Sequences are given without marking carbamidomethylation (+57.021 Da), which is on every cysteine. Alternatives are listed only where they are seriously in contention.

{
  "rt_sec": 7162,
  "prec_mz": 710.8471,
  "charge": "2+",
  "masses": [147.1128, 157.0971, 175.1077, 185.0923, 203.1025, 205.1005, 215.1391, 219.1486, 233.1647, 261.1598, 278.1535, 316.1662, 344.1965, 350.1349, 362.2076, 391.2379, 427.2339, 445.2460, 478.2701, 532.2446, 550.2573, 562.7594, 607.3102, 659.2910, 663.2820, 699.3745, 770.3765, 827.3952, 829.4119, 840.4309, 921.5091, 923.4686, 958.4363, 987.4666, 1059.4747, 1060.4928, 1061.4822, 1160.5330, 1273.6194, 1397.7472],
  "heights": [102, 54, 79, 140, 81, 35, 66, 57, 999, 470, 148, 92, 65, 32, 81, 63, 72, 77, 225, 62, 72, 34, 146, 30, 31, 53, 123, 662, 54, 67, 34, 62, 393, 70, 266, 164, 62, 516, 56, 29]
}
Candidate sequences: {"FLTTMGYESLMK": "99%"}
PTMs: none
Theoretical neutral mass: 1419.6778 Da
Bonds covered: 11 of 11
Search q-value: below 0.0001
Protein: Porin (B9G79_16185, A0A1Z3NC22)
Residues: 117-128
Residues whose order the peaks leave open: none
Assignments: [(147.1128, "y1"), (175.1077, "int(TT-CO)"), (185.0923, "int(TT-H2O)"), (203.1025, "int(TT)"), (215.1391, "int(LT)"), (233.1647, "a2"), (261.1598, "b2"), (278.1535, "y2"), (344.1965, "b3-H2O"), (350.1349, "int(GYE)"), (362.2076, "b3"), (391.2379, "y3"), (445.2460, "b4-H2O"), (478.2701, "y4"), (607.3102, "y5"), (770.3765, "y6"), (827.3952, "y7"), (958.4363, "y8"), (1160.5330, "y10"), (1273.6194, "y11")]

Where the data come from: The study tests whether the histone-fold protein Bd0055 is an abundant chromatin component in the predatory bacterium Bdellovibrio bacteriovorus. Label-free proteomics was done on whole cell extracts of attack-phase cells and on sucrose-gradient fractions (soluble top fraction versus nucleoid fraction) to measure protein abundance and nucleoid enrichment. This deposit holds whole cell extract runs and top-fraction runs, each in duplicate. Recorded for this sample: organism: Bdellovibrio bacteriovorus; material: cells; extract: whole cell extract; method: Q Exactive, HCD, 120 min gradient. Cleavage enzyme: trypsin. Fragmentation by HCD.